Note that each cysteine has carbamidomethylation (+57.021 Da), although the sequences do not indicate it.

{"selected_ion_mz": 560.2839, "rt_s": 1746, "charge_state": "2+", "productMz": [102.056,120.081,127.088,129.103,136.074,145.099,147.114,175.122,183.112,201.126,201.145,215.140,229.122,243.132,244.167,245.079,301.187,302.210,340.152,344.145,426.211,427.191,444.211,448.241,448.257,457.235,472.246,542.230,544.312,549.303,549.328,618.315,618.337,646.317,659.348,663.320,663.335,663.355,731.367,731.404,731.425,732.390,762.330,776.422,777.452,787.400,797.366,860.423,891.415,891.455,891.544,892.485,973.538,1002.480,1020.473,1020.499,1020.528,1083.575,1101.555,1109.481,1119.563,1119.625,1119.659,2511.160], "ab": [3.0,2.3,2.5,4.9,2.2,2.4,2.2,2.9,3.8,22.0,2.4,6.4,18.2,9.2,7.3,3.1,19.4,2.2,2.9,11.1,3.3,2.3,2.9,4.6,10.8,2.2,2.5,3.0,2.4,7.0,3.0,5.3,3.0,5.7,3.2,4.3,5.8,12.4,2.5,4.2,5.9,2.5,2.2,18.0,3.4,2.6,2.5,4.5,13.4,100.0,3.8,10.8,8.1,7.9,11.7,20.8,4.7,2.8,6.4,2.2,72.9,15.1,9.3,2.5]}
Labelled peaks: 102.06 imm(E), 120.08 imm(F), 129.10 y1-H2O, 147.11 y1, 201.13 a2, 229.12 b2, 244.17 y2, 245.08 int. ED, 301.19 y3, 344.15 b3, 444.21 int. DLNT, 448.26 y4, 457.24 b4, 549.30 y5, 646.32 y6-NH3, 663.36 y6, 776.42 y7, 891.46 y8, 1002.48 y9-H2O, 1020.50 y9, 1119.56 prec
Interpretation: VEDLNTFGPK (firm)
PTMs: none
Molecular formula: C50H78N12O17
Error: -6.7 ppm
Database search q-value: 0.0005
Protein match: Gastrokine-1 (Gkn1, Q9CR36)
Location: 126-135
Taxon: Mus musculus
Observed mass: 1118.553 Da

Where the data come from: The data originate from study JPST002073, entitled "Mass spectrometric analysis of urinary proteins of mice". This sample is of Mus musculus origin. The study identifies urinary proteins that rise when proximal tubular endocytic uptake via megalin is lost. Urine from conditional megalin knockout mice was compared with control mice, and urine from cilastatin-treated C57BL/6J mice with vehicle-treated mice, with four mice per group and two injections per sample. Recorded for this sample: material: urine. Cleaved with trypsin. Mass spectrometer used: TripleTOF 5600.